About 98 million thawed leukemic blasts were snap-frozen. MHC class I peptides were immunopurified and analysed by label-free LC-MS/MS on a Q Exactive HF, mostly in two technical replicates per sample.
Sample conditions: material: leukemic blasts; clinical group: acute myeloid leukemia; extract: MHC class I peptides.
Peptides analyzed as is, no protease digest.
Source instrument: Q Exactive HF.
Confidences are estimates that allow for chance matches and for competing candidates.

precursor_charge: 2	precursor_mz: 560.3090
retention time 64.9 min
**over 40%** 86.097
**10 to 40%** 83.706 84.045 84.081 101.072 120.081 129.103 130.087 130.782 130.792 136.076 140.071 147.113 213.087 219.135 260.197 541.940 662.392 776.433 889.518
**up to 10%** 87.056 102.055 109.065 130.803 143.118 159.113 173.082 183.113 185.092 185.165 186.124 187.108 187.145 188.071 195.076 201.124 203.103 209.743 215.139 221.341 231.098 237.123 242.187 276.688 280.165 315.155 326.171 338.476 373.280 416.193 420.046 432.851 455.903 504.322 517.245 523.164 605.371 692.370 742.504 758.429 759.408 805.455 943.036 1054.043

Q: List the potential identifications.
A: ETLNGTMILK (99%)

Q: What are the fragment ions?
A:
ion	m/z
Imm-E-H2O	84.05
Imm-K-NH3	84.08
Imm-L/I	86.10
Imm-N	87.06
a1	102.06
y1-H2O	129.10
y1-NH3	130.09
y1	147.11
internal TL-CO	187.15
a2	203.10
b2-H2O	213.09
internal TL	215.14
b2	231.10
y2-H2O	242.19
y2	260.20
b3-H2O	326.17
y3	373.28
y4	504.32
y5	605.37
y6	662.39
y7-H2O	758.43
y7-NH3	759.41
y7	776.43
y8	889.52

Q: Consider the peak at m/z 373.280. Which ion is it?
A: For m/z 373.280, the assignment is y3: the last 3 residues (ILK), charge 1+.

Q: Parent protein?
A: Cytohesin-interacting protein (CYTIP, O60759), residues 161 to 170.

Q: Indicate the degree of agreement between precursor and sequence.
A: Computed m/z 560.3075, giving +2.6 ppm error.

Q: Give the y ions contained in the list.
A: y1, y2, y3, y4, y5, y6, y7 and y8.